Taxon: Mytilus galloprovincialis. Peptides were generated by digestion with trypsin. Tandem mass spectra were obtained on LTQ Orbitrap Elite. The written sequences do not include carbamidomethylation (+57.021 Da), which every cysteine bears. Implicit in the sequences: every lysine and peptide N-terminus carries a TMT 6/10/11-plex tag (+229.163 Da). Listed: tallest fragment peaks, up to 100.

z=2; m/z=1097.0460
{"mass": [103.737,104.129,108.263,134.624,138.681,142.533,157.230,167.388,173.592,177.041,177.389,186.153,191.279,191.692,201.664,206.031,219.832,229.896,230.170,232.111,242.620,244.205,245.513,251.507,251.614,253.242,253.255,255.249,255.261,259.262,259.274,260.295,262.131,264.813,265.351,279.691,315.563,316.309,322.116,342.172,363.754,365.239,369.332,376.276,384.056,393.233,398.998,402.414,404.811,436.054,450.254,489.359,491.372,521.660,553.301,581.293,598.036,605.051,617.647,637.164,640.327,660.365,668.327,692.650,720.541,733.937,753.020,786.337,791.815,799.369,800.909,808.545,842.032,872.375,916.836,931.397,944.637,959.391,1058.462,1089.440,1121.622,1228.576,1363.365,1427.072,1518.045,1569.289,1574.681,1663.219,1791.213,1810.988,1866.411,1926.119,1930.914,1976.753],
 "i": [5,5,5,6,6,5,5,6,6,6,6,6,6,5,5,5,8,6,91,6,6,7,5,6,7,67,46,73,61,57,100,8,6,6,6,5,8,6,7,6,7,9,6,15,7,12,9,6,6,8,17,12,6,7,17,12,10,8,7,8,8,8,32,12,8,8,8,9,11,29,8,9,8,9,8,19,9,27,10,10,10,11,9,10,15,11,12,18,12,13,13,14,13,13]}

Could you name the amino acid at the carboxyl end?
Residue: lysine (K).

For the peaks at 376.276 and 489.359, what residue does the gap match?
Taking the difference yields 113.083, in agreement with leucine or isoleucine (L/I), residue mass 113.084.

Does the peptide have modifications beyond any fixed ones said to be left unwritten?
No.

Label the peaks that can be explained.
- 230.170: whole tag
- 365.239: a1+
- 376.276: y1+
- 393.233: b1+
- 450.254: b2+
- 489.359: y2+
- 553.301: a3+
- 581.293: b3+
- 640.327: a4+
- 668.327: b4+
- 799.369: b5+
- 931.397: a6+
- 959.391: b6+
- 1058.462: b7+
- 1228.576: b9+

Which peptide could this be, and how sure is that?
YGMSMCVLGMSEELK (secure, 99%)

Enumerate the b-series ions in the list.
b1, b2, b3, b4, b5, b6, b7 and b9.

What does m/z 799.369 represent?
The peak at m/z 799.369 comes from b5+, that is, the first 5 residues (YGMSM), charge 1+.

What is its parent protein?
Hydroxysteroid dehydrogenase-like protein 2 (MGAL_10B011465, A0A8B6BVE0), residues 173 to 187.

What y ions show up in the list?
y1 and y2.